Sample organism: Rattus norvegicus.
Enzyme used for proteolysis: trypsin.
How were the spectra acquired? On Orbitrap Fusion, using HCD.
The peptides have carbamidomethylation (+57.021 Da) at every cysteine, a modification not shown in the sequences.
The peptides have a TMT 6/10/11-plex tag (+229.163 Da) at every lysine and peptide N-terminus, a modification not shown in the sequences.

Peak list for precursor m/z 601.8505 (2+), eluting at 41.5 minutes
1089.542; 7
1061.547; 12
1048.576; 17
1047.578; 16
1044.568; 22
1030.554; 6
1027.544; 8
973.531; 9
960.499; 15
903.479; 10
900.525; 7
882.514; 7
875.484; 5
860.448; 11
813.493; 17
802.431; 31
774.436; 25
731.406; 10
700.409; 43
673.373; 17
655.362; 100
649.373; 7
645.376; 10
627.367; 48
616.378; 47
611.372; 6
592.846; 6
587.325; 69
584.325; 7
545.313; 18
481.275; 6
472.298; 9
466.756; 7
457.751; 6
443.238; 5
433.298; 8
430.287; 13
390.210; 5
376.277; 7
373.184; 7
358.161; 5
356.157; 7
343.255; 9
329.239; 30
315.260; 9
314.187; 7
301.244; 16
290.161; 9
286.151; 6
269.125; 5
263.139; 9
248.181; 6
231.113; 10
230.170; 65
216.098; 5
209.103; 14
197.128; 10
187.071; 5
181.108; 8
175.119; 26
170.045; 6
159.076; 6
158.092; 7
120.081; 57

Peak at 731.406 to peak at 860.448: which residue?
The residue mass of glutamate (E) is 129.043, which matches the gap of 129.042.

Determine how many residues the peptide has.
Residues: 8.

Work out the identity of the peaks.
{"158.092": "y1-NH3", "175.119": "y1", "230.170": "intact tag", "286.151": "y2-NH3", "315.260": "a1", "343.255": "b1", "358.161": "internal-EDL", "373.184": "y3-NH3", "390.210": "y3", "472.298": "b2", "587.325": "b3", "592.846": "precursor-H2O++", "616.378": "y5", "700.409": "b4", "731.406": "y6", "813.493": "b5", "860.448": "y7", "882.514": "b6-H2O", "900.525": "b6"}

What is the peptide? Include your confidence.
LEDLLSQR, very high

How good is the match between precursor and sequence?
The m/z should be 601.8507 in theory, so the error is -0.4 ppm.